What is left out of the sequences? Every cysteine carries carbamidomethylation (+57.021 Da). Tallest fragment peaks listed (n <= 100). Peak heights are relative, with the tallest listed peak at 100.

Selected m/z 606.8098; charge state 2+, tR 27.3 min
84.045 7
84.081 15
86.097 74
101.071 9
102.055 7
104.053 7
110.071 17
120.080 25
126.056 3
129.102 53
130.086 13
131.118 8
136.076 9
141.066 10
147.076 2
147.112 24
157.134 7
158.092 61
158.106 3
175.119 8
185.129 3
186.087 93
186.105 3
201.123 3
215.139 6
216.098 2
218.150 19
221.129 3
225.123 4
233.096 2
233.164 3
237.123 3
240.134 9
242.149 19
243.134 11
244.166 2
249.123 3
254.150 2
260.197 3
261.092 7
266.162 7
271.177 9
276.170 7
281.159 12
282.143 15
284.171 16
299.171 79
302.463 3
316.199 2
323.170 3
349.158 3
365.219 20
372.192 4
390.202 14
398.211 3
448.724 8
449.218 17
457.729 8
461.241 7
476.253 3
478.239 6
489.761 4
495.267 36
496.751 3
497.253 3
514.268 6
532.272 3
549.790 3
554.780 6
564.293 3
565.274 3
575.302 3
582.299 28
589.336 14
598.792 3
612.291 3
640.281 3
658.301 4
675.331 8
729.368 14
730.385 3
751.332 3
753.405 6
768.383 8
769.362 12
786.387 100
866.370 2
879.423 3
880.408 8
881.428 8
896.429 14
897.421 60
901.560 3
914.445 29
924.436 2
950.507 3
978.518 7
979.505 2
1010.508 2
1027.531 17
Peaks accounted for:
- 84.045: Imm-Q-NH3
- 84.081: Imm-K-NH3
- 86.097: Imm-L/I
- 101.071: Imm-Q
- 110.071: Imm-H
- 120.080: Imm-F
- 129.102: y1-H2O
- 130.086: y1-NH3
- 147.112: y1
- 157.134: int. AL-CO
- 158.092: a2
- 185.129: int. AL
- 186.087: b2
- 242.149: int. LQ
- 266.162: y2-H2O
- 271.177: a3
- 281.159: b3-H2O
- 282.143: b3-NH3
- 284.171: y2
- 299.171: b3
- 398.211: y3
- 448.724: y8-H2O++
- 449.218: y8-NH3++
- 457.729: y8++
- 478.239: y4-NH3
- 495.267: y4
- 514.268: y9++
- 549.790: y10++
- 564.293: y5-H2O
- 565.274: y5-NH3
- 582.299: y5
- 729.368: y6
- 768.383: y7-H2O
- 769.362: y7-NH3
- 786.387: y7
- 896.429: y8-H2O
- 897.421: y8-NH3
- 914.445: y8
- 1010.508: y9-NH3
- 1027.531: y9
Assignment: NALQGFSPNHK [very strong]
Mods: none | Formula: C53H81N17O16 | Calculated mass: 1211.6047 Da | Precursor mass error: +0.3 ppm | Backbone bonds with an ion: 10 of 10 | Source protein: Serine/threonine-protein phosphatase (100118015, A0A7M7IWT6) | Protein positions: 459-469 | Precursor neutral mass: 1211.605 Da | Residues the ladder does not order: none

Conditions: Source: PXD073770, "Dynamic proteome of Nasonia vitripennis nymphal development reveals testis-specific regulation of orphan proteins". Biological source: Nasonia vitripennis. The digestion used trypsin. The spectra were recorded on Q Exactive HF.